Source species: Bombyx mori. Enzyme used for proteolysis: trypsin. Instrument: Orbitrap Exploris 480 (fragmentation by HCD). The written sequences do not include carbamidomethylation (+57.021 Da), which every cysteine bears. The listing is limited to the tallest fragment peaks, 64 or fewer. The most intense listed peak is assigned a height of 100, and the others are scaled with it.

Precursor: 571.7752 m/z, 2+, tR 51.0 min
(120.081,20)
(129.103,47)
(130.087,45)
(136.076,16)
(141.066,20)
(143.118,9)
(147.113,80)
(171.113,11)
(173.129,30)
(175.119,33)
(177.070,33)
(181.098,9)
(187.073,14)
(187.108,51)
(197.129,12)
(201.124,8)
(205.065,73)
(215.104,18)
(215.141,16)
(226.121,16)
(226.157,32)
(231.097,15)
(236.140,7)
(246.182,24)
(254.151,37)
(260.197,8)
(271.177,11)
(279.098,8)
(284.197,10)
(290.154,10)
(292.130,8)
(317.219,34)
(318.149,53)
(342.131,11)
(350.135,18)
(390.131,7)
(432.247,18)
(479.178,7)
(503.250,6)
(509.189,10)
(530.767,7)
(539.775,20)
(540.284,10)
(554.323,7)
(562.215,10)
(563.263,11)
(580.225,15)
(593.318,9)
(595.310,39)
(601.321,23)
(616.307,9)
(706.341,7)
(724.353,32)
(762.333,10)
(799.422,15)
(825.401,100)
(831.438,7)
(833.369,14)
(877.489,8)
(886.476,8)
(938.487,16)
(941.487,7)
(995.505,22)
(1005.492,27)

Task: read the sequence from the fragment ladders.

Precursor neutral mass is 1141.536 Da (m/z 571.7752, charge state 2+).

The y-ion series, read from the C-terminus, with a start of 19.018 (water plus a proton):
y1 147.113: +128.095 = K
y2 246.182: +99.069 = V
y3 317.219: +71.037 = A
y4 432.247: +115.028 = D
y5 595.310: +163.063 = Y
y6 724.353: +129.043 = E
y7 825.401: +101.048 = T
y8 938.487: +113.086 = L/I
y9 995.505: +57.018 = G
Going from the last y ion to the whole peptide (MH+): 147.04 = M(+15.99)

b series, N-terminal end first, starting from the mass of a proton (1.007):
b2 205.065: +204.058 = a gap (could be G + M(+15.99), in either order)
b3 318.149: +113.084 = L/I

Match: M[Oxidation]GLTEYDAVK, calculated mass 1141.533 Da. The steps do not tell L from I, so the letters chosen there are not shown by the ladders.

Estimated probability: 0.99
Annotated peaks: 825.401 [y7] | 147.113 [y1] | 205.065 [b2] | 318.149 [b3] | 129.103 [y1-H2O] | 130.087 [y1-NH3] | 595.310 [y5] | 254.151 [b3-CH4SO] | 317.219 [y3] | 177.070 [a2] | 724.353 [y6] | 246.182 [y2] | 995.505 [y9] | 539.775 [precursor-CH4SO 2+] | 141.066 [b2-CH4SO] | 432.247 [y4] | 350.135 [YDA internal] | 938.487 [y8] | 215.141 [LT internal] | 136.076 [imm(Y)] | 231.097 [TE internal] | 833.369 [b8-CH4SO] | 187.073 [DA internal] | 197.129 [LT-H2O internal] | 171.113 [GL internal] | 563.263 [precursor-NH3 2+] | 290.154 [a3] | 762.333 [b7-CH4SO] | 509.189 [TEYD internal] | 143.118 [GL-CO internal] | 279.098 [YD internal] | 706.341 [y6-H2O] | 479.178 [EYDA internal]